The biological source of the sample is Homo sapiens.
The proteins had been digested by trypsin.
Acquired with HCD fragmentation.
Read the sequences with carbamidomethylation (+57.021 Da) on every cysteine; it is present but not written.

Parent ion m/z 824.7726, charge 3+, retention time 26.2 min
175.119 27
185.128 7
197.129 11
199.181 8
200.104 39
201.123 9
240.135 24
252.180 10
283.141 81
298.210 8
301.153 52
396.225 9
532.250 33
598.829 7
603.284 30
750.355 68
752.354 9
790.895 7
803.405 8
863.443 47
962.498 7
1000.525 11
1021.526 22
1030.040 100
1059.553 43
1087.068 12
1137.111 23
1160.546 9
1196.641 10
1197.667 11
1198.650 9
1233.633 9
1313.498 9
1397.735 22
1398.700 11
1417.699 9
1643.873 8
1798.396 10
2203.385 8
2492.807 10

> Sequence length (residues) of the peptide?
Peptide length = 23 residues.

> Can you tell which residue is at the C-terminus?
Arginine, i.e. R.

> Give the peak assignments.
175.119: y1+, 197.129: int(PV), 200.104: b2+, 201.123: int(VT), 283.141: b3-H2O+, 301.153: b3+, 396.225: b4-H2O+, 532.250: y5+, 603.284: y6+, 750.355: y7+, 863.443: y8+, 962.498: y9+, 1021.526: y19-NH3++, 1030.040: y19++, 1059.553: y10+, 1137.111: y21++, 1233.633: y12+, 1417.699: y14+

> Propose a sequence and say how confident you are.
[+43.0058]-GVTIPYRPKPSSSPVIFAGGQDR
ID confidence: 0.99

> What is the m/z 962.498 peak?
mz=962.498; ion=y9+; description=the last 9 residues (VIFAGGQDR), charge 1+